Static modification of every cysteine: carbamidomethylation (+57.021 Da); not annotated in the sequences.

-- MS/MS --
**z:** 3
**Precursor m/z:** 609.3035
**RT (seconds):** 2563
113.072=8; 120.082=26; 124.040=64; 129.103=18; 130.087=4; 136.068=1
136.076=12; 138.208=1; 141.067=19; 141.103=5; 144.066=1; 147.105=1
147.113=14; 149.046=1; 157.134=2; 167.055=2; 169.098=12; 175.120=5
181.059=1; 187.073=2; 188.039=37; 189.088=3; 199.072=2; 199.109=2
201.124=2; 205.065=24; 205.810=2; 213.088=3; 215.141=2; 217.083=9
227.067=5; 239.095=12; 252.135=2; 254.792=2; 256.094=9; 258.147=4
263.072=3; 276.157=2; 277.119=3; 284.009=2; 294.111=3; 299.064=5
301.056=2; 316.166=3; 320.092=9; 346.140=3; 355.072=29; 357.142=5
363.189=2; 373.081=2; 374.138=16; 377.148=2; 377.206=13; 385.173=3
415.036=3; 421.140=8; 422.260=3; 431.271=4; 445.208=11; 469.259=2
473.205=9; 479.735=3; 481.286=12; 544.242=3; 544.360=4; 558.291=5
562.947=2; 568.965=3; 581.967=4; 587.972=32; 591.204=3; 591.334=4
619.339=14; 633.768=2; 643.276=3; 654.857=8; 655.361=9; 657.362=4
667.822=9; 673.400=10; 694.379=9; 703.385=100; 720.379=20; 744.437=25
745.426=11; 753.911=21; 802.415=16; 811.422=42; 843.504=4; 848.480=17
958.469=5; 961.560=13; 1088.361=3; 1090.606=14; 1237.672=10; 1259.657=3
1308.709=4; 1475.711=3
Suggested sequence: GM(ox)DTPAFELKETLTEK [confident, 99%]
Modifications: oxidation on M2
Formula: C79H128N18O29S
Precursor mass error: +3.9 ppm
Intensity explained: 61%
Backbone bonds with an ion: 13 of 15
Protein match: Histidine--tRNA ligase, mitochondrial (HARS2, P49590)
Position in protein: 92-107
Organism: Homo sapiens
Measured neutral mass: 1824.889 Da
Order taken from the database: G1-M2, T12-L13
Assigned peaks:
147.113  y1
276.157  y2
377.206  y3
591.334  y5
720.379  y6
848.480  y7
961.560  y8
481.286  y8++
1090.606  y9
1237.672  y10
619.339  y10++
1308.709  y11
654.857  y11++
703.385  y12++
753.911  y13++
811.422  y14++
205.065  b2
320.092  b3
421.140  b4
129.103  y1-H2O
130.087  y1-NH3
258.147  y2-H2O
694.379  y12-H2O++
802.415  y14-H2O++
141.067  b2-CH4SO
256.094  b3-CH4SO
357.142  b4-CH4SO
587.972  precursor-CH4SO+++
141.103  internal PA-CO
169.098  internal PA
189.088  internal DT-CO
199.072  internal DT-H2O
199.109  internal TP
215.141  internal TL
217.083  internal DT
263.072  internal M(ox)D
277.119  internal FE
316.166  internal PAF
385.173  internal DTPA
445.208  internal PAFE
558.291  internal PAFEL
120.082  imm F
655.361  y11++ isotope

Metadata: The sample originates from Homo sapiens. The digestion used trypsin. Fragmentation was carried out by HCD.